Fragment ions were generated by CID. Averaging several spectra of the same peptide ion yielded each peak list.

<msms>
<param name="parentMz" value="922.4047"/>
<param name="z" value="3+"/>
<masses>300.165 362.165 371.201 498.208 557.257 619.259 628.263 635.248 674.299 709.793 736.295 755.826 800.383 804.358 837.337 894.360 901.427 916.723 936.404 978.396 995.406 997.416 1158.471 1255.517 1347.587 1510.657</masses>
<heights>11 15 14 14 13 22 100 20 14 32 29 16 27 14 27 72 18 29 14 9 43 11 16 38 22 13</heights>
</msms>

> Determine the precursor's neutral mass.
Evaluating 3 × (m/z − 1.00728) gives 2764.192 Da.

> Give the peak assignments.
635.248,y5
736.295,y6 +T
837.337,y7 +T
894.360,y8 +G
995.406,y9 +T
498.208,y9++
1158.471,y10 +Y
1255.517,y11 +P
628.263,y11++
709.793,y12++ +Y
300.165,b2 +WI
371.201,b3 +A
800.383,b8
901.427,b9 +T
1347.587,b13
1510.657,b14 +Y
619.259,y11-H2O++
916.723,precursor-NH3+++
362.165,int PYT

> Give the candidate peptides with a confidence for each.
{"WIASN[Deamidated]GGITTETDYPYTGTTDAC[Carbamidomethyl]NR": "99%"}

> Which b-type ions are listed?
b2, b3, b8, b9, b13 and b14.

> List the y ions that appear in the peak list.
y5, y6, y7, y8, y9, y10, y11 and y12.

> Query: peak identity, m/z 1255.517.
The peak at m/z 1255.517 belongs to y11, i.e. the last 11 residues (PYTGTTDACNR), charge 1+.

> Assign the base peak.
Peak at m/z 628.263, assigned y11++: the last 11 residues (PYTGTTDACNR), charge 2+.